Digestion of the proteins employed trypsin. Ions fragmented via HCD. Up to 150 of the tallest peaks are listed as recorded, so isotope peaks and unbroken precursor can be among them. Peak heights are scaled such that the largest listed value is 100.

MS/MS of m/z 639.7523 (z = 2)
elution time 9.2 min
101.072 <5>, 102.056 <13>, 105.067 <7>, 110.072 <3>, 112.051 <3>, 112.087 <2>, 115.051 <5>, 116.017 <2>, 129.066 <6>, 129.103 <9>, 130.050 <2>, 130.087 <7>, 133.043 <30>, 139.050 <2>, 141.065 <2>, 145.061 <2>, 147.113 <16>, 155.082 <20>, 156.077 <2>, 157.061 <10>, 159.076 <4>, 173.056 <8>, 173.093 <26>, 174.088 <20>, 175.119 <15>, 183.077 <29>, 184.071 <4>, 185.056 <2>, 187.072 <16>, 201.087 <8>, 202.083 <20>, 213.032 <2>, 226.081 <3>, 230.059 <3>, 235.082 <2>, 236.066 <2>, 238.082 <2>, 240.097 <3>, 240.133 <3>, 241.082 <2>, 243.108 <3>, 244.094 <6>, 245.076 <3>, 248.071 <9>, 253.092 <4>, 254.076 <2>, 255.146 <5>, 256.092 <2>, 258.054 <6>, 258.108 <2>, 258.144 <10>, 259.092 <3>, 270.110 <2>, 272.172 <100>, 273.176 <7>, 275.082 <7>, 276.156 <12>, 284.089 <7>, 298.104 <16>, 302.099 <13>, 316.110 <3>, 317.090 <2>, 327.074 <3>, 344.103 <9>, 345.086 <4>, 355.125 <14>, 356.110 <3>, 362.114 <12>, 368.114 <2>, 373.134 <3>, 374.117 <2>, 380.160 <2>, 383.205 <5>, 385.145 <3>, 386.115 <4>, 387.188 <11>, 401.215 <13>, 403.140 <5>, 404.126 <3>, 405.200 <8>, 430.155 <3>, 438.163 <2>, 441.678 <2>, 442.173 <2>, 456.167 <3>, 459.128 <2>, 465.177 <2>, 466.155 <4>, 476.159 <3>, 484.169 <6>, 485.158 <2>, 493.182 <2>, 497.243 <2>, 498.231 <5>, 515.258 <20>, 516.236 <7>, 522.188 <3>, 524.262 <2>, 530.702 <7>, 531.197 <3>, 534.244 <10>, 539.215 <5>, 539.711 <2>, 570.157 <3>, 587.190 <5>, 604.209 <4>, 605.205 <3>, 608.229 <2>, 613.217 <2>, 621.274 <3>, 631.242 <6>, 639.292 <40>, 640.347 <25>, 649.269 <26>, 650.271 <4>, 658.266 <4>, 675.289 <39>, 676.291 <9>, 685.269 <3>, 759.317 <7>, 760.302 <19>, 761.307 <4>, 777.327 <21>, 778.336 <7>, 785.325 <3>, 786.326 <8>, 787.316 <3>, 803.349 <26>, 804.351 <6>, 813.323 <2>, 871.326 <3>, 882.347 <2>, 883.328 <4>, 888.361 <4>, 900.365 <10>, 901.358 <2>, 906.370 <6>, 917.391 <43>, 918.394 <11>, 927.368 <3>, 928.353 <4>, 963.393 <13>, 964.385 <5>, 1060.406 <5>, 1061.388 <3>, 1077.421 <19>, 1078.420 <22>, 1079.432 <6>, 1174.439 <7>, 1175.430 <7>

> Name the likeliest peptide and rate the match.
EADGEQDEEEK (almost certain)

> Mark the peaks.
m/z 101.072: imm(Q)
m/z 102.056: a1
m/z 129.103: y1-H2O
m/z 130.087: y1-NH3
m/z 147.113: y1
m/z 173.093: a2
m/z 183.077: b2-H2O
m/z 201.087: b2
m/z 244.094: int(ADG)
m/z 258.144: y2-H2O
m/z 276.156: y2
m/z 284.089: int(DGE-H2O)
m/z 298.104: b3-H2O
m/z 302.099: int(DGE)
m/z 355.125: b4-H2O
m/z 373.134: b4
m/z 380.160: y6-H2O++
m/z 387.188: y3-H2O
m/z 405.200: y3
m/z 430.155: int(DGEQ)
m/z 484.169: b5-H2O
m/z 516.236: y4-H2O
m/z 530.702: y9-H2O++
m/z 531.197: y9-NH3++
m/z 534.244: y4
m/z 613.217: b6-NH3
m/z 631.242: p-NH3++
m/z 649.269: y5
m/z 650.271: y5 isotope
m/z 759.317: y6-H2O
m/z 760.302: y6-NH3
m/z 761.307: y6-NH3 isotope
m/z 777.327: y6
m/z 778.336: y6 isotope
m/z 888.361: y7-H2O
m/z 906.370: y7
m/z 963.393: y8
m/z 1060.406: y9-H2O
m/z 1061.388: y9-NH3
m/z 1078.420: y9
m/z 1079.432: y9 isotope

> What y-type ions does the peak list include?
y1, y2, y3, y4, y5, y6, y7, y8 and y9.

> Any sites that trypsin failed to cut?
None.